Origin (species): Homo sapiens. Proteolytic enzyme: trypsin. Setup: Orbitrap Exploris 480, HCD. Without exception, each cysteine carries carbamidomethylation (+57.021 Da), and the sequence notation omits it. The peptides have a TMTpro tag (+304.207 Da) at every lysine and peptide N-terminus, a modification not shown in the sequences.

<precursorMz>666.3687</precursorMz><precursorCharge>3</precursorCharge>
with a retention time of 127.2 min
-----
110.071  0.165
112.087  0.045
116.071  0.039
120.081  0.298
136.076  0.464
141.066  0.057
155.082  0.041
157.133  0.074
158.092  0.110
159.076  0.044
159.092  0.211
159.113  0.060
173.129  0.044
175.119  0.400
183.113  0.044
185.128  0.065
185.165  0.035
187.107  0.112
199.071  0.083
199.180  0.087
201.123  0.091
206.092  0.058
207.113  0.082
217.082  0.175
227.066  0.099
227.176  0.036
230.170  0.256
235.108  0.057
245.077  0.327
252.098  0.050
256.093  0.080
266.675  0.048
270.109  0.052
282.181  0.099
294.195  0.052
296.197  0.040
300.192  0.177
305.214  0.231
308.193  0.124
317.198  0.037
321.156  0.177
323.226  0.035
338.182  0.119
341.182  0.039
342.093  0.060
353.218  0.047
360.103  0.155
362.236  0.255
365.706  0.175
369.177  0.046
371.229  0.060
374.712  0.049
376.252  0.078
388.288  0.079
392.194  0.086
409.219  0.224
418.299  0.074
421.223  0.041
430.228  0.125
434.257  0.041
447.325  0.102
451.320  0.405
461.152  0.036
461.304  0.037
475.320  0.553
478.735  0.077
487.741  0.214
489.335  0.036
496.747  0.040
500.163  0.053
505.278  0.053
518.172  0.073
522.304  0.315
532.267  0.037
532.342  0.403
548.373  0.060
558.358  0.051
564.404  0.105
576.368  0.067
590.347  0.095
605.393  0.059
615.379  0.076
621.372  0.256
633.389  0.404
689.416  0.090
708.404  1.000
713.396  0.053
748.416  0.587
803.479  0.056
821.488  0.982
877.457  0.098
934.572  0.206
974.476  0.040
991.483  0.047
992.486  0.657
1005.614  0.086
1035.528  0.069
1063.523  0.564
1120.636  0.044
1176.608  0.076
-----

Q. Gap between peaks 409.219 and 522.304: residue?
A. Spacing 113.085 -> leucine or isoleucine (L/I), residue mass 113.084.

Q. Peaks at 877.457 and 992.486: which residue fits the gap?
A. Between the peaks lies a gap of 115.029, matching aspartate (D), for which the residue mass is 115.027.

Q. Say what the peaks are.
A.
mz,ion
175.119,y1
338.182,y2
409.219,y3
522.304,y4
621.372,y5
708.404,y6
821.488,y7
934.572,y8
1005.614,y9
1120.636,y10
362.236,b1
475.320,b2
532.342,b3
633.389,b4
748.416,b5
877.457,b6
992.486,b7
1063.523,b8
1176.608,b9
158.092,y1-NH3
321.156,y2-NH3
392.194,y3-NH3
505.278,y4-NH3
803.479,y7-H2O
615.379,b4-H2O
974.476,b7-H2O
447.325,a2
605.393,a4
1035.528,a8
141.066,int GT-H2O
157.133,int AI-CO
159.076,int GT
159.113,int SV-CO
173.129,int IS-CO
183.113,int IS-H2O
185.128,int AI
187.107,int SV
199.071,int TD-H2O
199.180,int II-CO
201.123,int IS
207.113,int AY-CO
217.082,int TD
227.066,int DE-H2O
227.176,int II
235.108,int AY
245.077,int DE
282.181,int ISV-H2O
300.192,int ISV
342.093,int DED-H2O
360.103,int DED
371.229,int SVLA
461.152,int TDED
112.087,Imm-R-NH3
136.076,Imm-Y
305.214,whole tag

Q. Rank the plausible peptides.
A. GLGTDEDAIISVLAYR
Assignment confidence: 99%

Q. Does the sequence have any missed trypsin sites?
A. None were missed.

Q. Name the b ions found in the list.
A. b1, b2, b3, b4, b5, b6, b7, b8 and b9.

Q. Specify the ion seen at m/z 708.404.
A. m/z 708.404 is labelled y6, which refers to the last 6 residues (SVLAYR), charge 1+.